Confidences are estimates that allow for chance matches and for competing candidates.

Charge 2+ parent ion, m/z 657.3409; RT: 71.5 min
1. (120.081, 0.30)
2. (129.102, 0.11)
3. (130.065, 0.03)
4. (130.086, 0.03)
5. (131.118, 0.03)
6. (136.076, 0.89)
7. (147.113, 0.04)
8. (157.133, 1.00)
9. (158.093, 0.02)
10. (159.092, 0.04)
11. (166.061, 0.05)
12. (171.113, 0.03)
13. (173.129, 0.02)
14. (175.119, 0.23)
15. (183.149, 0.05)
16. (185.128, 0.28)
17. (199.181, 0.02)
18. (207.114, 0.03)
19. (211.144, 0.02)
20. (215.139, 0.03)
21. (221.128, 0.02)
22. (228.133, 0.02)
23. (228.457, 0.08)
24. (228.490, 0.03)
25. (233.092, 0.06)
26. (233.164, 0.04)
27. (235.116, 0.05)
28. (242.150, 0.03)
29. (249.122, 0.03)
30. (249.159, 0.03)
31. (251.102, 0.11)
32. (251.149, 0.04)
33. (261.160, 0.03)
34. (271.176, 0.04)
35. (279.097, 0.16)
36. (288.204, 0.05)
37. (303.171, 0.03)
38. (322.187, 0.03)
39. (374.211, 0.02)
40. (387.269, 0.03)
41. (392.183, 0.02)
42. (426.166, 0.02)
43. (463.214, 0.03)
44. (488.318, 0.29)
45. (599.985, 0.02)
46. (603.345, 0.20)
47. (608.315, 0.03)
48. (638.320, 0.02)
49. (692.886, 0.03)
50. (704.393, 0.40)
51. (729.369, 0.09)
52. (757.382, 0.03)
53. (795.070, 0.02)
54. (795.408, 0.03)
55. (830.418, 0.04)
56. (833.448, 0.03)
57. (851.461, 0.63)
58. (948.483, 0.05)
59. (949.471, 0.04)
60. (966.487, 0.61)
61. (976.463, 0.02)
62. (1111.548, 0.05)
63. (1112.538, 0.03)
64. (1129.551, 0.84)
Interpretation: AIYDFTDTVIR (firm, 99%)
Modified residues: none
Calculated mass: 1312.6663 Da
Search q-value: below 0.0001
From protein: [Pyruvate dehydrogenase (acetyl-transferring)] kinase isozyme 1, mitochondrial (PDK1, Q15118)
Protein's organism: Homo sapiens
Precursor neutral mass: 1312.667 Da
Peak annotations: {"120.081": "immonium F", "136.076": "immonium Y", "157.133": "a2", "158.093": "y1-NH3", "175.119": "y1", "185.128": "b2", "221.128": "internal FT-CO", "249.122": "internal FT", "251.102": "internal YD-CO", "271.176": "y2-NH3", "279.097": "internal YD", "288.204": "y2", "387.269": "y3", "392.183": "internal IYD", "426.166": "internal YDF", "463.214": "b4", "488.318": "y4", "603.345": "y5", "704.393": "y6", "833.448": "y7-H2O", "851.461": "y7", "948.483": "y8-H2O", "966.487": "y8", "1111.548": "y9-H2O", "1129.551": "y9"}

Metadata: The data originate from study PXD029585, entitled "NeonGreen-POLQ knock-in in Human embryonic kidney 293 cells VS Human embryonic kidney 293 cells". Organism: Homo sapiens. Digest: trypsin. Tandem mass spectra were obtained on Orbitrap Exploris 480 by means of HCD fragmentation.